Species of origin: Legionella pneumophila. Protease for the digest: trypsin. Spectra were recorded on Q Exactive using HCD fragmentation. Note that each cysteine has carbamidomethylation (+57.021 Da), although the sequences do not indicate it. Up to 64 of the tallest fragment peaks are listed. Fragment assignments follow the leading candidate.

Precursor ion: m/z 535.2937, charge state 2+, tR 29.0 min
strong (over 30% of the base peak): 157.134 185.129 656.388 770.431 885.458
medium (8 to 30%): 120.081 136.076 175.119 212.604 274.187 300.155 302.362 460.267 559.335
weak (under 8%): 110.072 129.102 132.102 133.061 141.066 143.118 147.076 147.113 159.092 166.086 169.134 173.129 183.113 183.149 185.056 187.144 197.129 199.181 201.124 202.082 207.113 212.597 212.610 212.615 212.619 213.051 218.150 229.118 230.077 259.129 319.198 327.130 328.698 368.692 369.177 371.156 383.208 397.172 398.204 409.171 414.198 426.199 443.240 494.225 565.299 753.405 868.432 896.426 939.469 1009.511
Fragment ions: 157.134 (a2); 656.388 (y5); 885.458 (y7); 770.431 (y6); 185.129 (b2); 460.267 (y3); 175.119 (y1); 300.155 (b3); 274.187 (y2); 559.335 (y4); 328.698 (y5^2+); 202.082 (int(DN-CO)); 229.118 (int(ID)); 230.077 (int(DN)); 169.134 (int(PV-CO)); 868.432 (y7-NH3); 201.124 (int(ID-CO)); 197.129 (int(PV)); 753.405 (y6-NH3); 426.199 (int(DNPV)); 327.130 (int(DNP)); 159.092 (immonium W); 397.172 (b4-NH3); 494.225 (b5-NH3); 383.208 (int(PVW)); 414.198 (b4)
Sequences that fit:
  AIDNPVWVR (99%)
Precursor mass error: +1.1 ppm; Intensity explained: 75%; Cleavages seen: 7 of 8; Termini: one end was not made by the enzyme; Residues the ladder does not order: A1-I2